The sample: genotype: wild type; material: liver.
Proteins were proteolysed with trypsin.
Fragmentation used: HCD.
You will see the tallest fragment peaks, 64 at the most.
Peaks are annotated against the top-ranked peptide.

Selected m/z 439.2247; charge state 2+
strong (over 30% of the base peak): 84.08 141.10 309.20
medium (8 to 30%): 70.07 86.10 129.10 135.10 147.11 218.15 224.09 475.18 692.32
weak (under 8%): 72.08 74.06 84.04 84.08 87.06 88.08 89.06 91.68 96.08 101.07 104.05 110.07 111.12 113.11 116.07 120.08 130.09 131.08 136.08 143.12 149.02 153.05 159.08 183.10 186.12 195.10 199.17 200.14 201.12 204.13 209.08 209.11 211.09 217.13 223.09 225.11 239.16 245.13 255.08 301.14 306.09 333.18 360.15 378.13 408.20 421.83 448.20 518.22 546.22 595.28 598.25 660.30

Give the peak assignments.
immonium P at 70.07 | immonium K-NH3 at 84.08 | immonium F at 120.08 | y1-H2O at 129.10 | y1-NH3 at 130.09 | y1 at 147.11 | b1 at 186.12 | y2-H2O at 200.14 | y2-NH3 at 201.12 | y2 at 218.15 | y3 at 333.18 | internal PFD at 360.15 | internal FDD at 378.13 | y4 at 448.20 | internal PFDD at 475.18 | internal PFDDA at 546.22 | y5 at 595.28 | b5 at 660.30 | y6 at 692.32

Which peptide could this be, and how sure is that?
(cam)-KPFDDAK (probable)